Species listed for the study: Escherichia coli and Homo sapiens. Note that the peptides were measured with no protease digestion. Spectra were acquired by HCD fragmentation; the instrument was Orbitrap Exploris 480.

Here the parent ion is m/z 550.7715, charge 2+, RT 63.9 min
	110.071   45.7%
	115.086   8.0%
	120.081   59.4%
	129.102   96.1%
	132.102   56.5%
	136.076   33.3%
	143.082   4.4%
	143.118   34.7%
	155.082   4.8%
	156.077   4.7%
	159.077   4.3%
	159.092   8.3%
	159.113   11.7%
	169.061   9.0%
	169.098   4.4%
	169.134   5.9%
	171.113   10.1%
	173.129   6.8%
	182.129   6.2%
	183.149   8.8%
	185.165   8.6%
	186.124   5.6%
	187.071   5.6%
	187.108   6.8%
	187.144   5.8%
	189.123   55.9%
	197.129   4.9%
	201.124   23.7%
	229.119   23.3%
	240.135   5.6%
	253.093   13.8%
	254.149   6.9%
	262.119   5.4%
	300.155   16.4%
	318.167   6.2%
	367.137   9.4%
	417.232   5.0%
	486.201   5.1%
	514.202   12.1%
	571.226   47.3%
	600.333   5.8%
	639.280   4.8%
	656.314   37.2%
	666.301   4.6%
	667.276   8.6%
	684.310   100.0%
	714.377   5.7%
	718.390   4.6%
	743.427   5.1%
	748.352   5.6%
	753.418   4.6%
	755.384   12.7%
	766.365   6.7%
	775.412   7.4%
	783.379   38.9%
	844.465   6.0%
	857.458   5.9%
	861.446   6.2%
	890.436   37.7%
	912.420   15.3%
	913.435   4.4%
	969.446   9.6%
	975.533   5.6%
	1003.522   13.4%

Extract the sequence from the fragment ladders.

Precursor neutral mass is 1099.528 Da (m/z 550.7715, charge state 2+).

Start at 19.018 (water plus a proton) and follow the y series from the C-terminus:
y1 132.102: +113.084 = L/I
y2 189.123: +57.021 = G
y3 318.167: +129.044 = E
y4 417.232: +99.065 = V
The whole peptide (MH+) lies 683.30 above the last y ion, matching a gap that this step does not resolve

b-ion series, N-terminus onward, starting at 1.007 (a proton):
b2 253.093: +252.086 = a gap that may be D + H (this step gives no order)
b3 367.137: +114.044 = N
b4 514.202: +147.065 = F
b5 571.226: +57.024 = G
b6 684.310: +113.084 = L/I
b7 783.379: +99.069 = V
b8 912.420: +129.041 = E
b9 969.446: +57.026 = G
Spacing between the final b ion and MH+ minus water: 113.08 = L/I

So far the sequence reads (252.086 Da)NFGLVEGL, with masses in place of the unread parts. Any L could be I.

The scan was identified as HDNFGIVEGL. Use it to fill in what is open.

252.086 = HD (calculated 252.086)
Total: 1099.530 Da calculated, 1099.528 Da from the precursor.

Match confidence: 0.99
Annotated peaks: [(132.102, "y1 +L"), (189.123, "y2 +G"), (318.167, "y3 +E"), (417.232, "y4 +V"), (253.093, "b2 +HD"), (367.137, "b3 +N"), (514.202, "b4 +F"), (571.226, "b5 +G"), (684.310, "b6 +I"), (783.379, "b7 +V"), (912.420, "b8 +E"), (969.446, "b9 +G"), (171.113, "y2-H2O"), (300.155, "y3-H2O"), (666.301, "b6-H2O"), (656.314, "a6"), (755.384, "a7"), (159.077, "int EG-CO"), (169.061, "int EG-H2O"), (187.071, "int EG"), (201.124, "int VE-CO"), (229.119, "int VE"), (262.119, "int NF"), (110.071, "imm. H"), (120.081, "imm. F")]